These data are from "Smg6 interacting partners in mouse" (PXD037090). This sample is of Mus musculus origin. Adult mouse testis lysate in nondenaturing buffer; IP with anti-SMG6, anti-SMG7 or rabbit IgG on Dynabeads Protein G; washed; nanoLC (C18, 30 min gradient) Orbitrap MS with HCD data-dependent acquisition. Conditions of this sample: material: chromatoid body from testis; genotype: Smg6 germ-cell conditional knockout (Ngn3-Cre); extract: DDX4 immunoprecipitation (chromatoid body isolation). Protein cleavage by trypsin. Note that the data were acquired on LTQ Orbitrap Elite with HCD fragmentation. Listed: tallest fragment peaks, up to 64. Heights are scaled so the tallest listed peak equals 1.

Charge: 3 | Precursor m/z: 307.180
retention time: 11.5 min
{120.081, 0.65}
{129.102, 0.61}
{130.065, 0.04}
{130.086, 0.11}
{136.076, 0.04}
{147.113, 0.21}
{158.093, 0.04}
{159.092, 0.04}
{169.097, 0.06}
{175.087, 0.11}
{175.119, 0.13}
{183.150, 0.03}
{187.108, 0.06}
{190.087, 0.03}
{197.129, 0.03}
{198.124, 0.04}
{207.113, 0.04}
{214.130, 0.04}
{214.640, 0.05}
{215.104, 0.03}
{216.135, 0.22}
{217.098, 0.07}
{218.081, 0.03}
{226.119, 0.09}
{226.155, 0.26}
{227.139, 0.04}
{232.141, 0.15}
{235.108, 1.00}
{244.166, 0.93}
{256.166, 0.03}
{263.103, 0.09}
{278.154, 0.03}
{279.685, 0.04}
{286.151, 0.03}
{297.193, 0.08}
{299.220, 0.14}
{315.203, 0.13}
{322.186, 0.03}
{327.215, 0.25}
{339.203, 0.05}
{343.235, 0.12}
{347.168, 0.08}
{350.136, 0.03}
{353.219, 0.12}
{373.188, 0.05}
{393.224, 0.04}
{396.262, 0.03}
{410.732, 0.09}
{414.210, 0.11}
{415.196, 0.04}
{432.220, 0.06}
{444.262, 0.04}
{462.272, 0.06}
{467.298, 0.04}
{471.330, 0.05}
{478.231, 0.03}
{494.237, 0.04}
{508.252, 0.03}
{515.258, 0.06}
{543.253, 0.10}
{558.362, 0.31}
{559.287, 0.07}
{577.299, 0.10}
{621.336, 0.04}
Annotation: 120.08 (imm F); 129.10 (y1-H2O); 130.09 (y1-NH3); 147.11 (y1); 187.11 (a2); 215.10 (b2); 226.16 (y2-H2O); 227.14 (y2-NH3); 244.17 (y2); 279.69 (y5++); 297.19 (int. SKV-H2O); 315.20 (int. SKV); 343.24 (y3); 350.14 (int. DFS); 353.22 (y6++); 410.73 (y7++); 462.27 (int. FSKV); 471.33 (y4); 478.23 (int. DFSK); 558.36 (y5); 559.29 (b5-H2O); 577.30 (b5)
Proposed peptides:
- VDFSKVPK - 0.99
PTMs: none; Formula: C43H70N10O12; Theoretical neutral mass: 918.5175 Da; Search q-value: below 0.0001; From protein: Acetyl-CoA acetyltransferase, mitochondrial (Acat1, Q8QZT1); Taxon: Mus musculus; Order not shown by the fragments: none